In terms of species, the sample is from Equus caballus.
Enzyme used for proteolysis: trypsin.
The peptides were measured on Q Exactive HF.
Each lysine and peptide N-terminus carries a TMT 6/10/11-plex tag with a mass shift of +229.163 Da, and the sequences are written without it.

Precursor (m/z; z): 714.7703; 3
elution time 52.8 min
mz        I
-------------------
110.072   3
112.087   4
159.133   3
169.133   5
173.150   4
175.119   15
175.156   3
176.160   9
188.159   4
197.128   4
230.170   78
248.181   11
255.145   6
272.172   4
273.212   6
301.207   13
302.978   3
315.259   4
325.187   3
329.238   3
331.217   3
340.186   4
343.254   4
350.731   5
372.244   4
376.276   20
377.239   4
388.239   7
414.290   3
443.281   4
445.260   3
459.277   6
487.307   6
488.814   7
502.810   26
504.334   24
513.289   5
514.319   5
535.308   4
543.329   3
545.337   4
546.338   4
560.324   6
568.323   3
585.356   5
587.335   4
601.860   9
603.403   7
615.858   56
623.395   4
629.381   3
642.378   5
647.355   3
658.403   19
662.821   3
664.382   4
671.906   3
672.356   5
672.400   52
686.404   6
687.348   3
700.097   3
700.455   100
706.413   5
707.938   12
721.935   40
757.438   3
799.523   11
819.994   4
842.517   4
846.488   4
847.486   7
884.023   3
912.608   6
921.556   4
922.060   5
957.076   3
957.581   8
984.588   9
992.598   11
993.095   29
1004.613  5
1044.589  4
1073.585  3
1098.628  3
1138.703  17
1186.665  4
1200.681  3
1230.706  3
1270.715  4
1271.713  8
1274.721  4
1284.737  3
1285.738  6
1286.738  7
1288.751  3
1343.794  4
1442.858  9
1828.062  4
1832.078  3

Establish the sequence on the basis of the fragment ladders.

A precursor at m/z 714.7703 with charge 3+ means a neutral mass of 2141.289 Da.

y series, C-terminal residue first, counted from water plus a proton (19.018):
y1 376.276: +357.258 = K(+229.16)
y2 504.334: +128.058 = Q
y3 603.403: +99.069 = V
y4 700.455: +97.052 = P
y5 799.523: +99.068 = V
y6 912.608: +113.085 = L/I
y8 1138.703: +226.095 = a gap that may be E + P (this step gives no order)
MH+ - last y ion: 1003.59 = a gap, not read here

The b series goes from the N-terminus, and its starting value is a proton (1.007):
b1 301.207: +300.200 = A with the terminal +229.16
b2 388.239: +87.032 = S
b3 459.277: +71.038 = A
b4 560.324: +101.047 = T
b5 647.355: +87.031 = S
b6 1004.613: +357.258 = K(+229.16)
b8 1230.706: +226.093 = a gap that may be E + P (this step gives no order)
b9 1343.794: +113.088 = L/I
b10 1442.858: +99.064 = V

Partial sequence: ASATSK<gap 226.093>LVPVQK. Each L may be isoleucine.

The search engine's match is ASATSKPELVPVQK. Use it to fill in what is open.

The gap of 226.093 is PE, calculated 226.095.
Its calculated mass is 2141.303 Da, and the precursor gives 2141.289.

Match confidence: very strong, 99%
Fragment assignments:
- 700.455: y4
- 230.170: whole tag
- 615.858: b8^2+
- 672.400: b9^2+
- 721.935: b10^2+
- 502.810: b6^2+
- 504.334: y2
- 376.276: y1
- 1138.703: y8
- 301.207: b1
- 799.523: y5
- 1442.858: b10
- 603.403: y3
- 388.239: b2
- 273.212: a1
- 487.307: y2-NH3
- 459.277: b3
- 560.324: b4
- 912.608: y6
- 922.060: y13^2+ M+1
- 169.133: internal VP-CO
- 1004.613: b6
- 350.731: y4^2+
- 842.517: y11^2+
- 340.186: internal PEL
- 197.128: internal VP
- 921.556: y13^2+
- 1343.794: b9
- 819.994: b12^2+
- 647.355: b5
- 325.187: internal PVQ
- 1230.706: b8
- 884.023: b13^2+